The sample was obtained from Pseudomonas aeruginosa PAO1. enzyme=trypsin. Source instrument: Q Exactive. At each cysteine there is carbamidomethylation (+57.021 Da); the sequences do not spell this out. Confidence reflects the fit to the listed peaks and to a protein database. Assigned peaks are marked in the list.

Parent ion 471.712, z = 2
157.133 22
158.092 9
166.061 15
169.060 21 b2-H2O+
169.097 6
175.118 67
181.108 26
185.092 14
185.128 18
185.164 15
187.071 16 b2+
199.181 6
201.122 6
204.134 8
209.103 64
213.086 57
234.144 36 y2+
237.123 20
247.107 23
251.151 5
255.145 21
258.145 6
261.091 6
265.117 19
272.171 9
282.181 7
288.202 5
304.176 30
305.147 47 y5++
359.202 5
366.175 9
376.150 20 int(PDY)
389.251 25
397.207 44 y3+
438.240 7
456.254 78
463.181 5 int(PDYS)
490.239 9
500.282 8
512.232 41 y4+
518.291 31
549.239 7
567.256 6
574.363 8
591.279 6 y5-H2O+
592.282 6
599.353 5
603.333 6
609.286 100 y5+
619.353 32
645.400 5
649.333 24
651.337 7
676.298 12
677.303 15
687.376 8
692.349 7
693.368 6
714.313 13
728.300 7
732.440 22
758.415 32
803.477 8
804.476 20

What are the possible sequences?
EGFPDYSK [99%]

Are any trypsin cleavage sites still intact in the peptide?
None.